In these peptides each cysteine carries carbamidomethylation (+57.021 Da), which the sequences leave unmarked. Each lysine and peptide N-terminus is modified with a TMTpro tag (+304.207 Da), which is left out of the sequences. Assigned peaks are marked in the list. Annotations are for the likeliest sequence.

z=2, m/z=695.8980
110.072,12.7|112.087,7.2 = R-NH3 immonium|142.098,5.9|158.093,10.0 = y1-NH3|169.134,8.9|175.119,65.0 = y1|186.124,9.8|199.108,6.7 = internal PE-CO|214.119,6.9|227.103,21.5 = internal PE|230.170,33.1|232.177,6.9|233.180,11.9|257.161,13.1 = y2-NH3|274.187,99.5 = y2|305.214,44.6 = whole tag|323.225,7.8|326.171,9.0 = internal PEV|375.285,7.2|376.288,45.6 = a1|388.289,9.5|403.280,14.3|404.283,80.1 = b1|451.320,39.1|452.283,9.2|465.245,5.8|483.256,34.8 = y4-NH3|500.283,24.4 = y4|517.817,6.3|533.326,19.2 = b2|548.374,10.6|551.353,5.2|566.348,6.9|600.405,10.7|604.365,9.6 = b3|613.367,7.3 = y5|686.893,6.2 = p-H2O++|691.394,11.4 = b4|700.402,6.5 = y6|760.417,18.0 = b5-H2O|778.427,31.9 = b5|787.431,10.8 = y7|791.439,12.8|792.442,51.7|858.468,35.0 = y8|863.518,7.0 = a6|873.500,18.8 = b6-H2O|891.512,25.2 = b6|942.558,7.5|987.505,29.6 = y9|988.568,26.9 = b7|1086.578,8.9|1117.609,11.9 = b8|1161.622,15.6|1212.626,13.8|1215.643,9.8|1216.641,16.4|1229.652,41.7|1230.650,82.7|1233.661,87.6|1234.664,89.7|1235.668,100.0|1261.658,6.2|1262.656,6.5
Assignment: VEASSLPEVR
How sure: 0.99
Mods: only the fixed ones
Elemental formula: C54[13C]7H104N14[15N]2O20
Theoretical neutral mass: 1389.7788 Da
Mass error: +1.9 ppm
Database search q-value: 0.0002
Taxon: Homo sapiens
Neutral mass: 1389.781 Da
Order taken from the database: none

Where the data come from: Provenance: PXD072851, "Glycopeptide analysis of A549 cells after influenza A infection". Cells lysed in strong lysis buffer, trypsin digestion, TMT labelling, glycopeptide enrichment with phenylboronic acid beads (glyco proteome), off-line pre-fractionation, nano-LC-MS/MS on Orbitrap (Q Exactive Plus / Exploris 480). Recorded for this sample: organism: Homo sapiens; influenza A virus; strain: A549; material: cells; fraction: F14. The peptides come from proteins digested with trypsin. The technique used to fragment the peptides was HCD.